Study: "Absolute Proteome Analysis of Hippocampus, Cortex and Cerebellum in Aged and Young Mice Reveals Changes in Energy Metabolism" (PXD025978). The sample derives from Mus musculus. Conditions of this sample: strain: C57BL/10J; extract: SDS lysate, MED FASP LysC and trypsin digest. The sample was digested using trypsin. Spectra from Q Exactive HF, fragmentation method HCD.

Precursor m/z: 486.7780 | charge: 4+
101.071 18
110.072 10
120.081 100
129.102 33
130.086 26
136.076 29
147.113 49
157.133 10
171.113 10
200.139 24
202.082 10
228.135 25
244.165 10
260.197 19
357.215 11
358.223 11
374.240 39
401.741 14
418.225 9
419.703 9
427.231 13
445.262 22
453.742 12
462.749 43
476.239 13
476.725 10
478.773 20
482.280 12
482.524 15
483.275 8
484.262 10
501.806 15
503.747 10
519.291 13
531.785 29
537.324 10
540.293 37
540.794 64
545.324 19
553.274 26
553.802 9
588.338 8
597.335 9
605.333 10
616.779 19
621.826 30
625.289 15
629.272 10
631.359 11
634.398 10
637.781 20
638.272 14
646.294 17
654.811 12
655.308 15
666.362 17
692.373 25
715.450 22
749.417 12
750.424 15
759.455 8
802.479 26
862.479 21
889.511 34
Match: QPRTSLSTALSSGLERLK
Match probability: 99%
Close rivals: nothing close
Elemental formula: C82H146N26O28; Precursor error: +1.5 ppm; Matched intensity: 38%; Bond coverage: 9 of 17; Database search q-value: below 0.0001; Protein: Rab11 family-interacting protein 5 (Rab11fip5, Q8R361); Position in protein: 535-552; Taxon: Mus musculus; Neutral mass: 1943.083 Da; Residues whose order the peaks leave open: Q1-T4, S5-L6, S7-T8, G13-R16
Annotated peaks:
y1 147.11
y2 260.20
y6 715.45
y6++ 358.22
y7 802.48
y7++ 401.74
y8 889.51
y8++ 445.26
y9++ 501.81
y10++ 537.32
y12++ 631.36
b4 483.28
y1-H2O 129.10
y1-NH3 130.09
y3-NH3++ 200.14
b5-NH3 553.27
b6-NH3 666.36
b8-H2O++ 427.23
b9-H2O++ 462.75
b10-H2O++ 519.29
a1 101.07
precursor-H2O++++ 482.28
precursor-NH3++++ 482.52